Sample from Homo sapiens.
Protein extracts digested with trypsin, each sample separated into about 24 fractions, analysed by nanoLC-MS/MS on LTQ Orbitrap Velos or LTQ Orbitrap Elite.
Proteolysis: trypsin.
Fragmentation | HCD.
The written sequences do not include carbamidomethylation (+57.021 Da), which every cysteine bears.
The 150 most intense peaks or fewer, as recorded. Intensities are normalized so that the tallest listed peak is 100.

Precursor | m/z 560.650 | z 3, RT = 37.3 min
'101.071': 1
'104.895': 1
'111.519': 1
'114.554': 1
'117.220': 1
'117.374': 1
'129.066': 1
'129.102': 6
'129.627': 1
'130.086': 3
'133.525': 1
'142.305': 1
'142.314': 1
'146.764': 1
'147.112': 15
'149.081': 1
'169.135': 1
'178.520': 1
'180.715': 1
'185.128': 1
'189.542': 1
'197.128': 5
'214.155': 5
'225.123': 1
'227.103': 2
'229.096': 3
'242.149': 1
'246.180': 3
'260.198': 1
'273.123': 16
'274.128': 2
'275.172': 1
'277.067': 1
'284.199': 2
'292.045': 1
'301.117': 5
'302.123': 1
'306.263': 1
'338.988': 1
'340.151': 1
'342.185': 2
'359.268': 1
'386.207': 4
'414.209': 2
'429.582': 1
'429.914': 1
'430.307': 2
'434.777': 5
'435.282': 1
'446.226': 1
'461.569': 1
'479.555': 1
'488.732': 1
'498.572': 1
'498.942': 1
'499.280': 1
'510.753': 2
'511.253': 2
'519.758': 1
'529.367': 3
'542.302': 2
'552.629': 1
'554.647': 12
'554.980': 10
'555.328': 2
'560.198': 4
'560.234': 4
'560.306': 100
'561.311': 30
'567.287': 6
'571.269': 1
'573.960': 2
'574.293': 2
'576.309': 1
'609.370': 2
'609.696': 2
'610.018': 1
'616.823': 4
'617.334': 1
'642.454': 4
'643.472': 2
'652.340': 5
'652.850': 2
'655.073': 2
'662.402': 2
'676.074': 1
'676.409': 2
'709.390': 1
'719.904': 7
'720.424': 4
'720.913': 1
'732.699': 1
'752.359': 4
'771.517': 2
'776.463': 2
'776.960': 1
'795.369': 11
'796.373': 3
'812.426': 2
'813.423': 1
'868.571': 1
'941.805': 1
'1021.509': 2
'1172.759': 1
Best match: QIDARGGNPELVALVK
Match probability: 99%
Modifications: none | Protein: Geranylgeranyl pyrophosphate synthase (GGPS1, O95749) | Species: Homo sapiens | Measured neutral mass: 1678.928 Da | Order not fixed by the main ion series: Q1-I2, A4-N8, P9-E10
Ion assignments:
147.112 y1
554.647 precursor-H2O(3+)
795.369 b8-NH3
554.980 precursor-H2O(3+) iso1
719.904 y14(2+)
129.102 y1-H2O
567.287 b5-NH3
214.155 a2
434.777 y8(2+)
652.340 b13-H2O(2+)
642.454 y6
616.823 b12-H2O(2+)
796.373 b8-NH3 iso1
130.086 y1-NH3
529.367 y5
246.180 y2
430.307 y4
510.753 b10-H2O(2+)
342.185 int(ARGG)
227.103 int(PE)
511.253 b10-H2O(2+) iso1
284.199 int(LVA)
662.402 y13(2+)
359.268 y3
101.071 a1
435.282 y8(2+) iso1
185.128 int(AL)
519.758 b10(2+)
446.226 b9-H2O(2+)
340.151 b3-NH3
225.123 b2-NH3
242.149 b2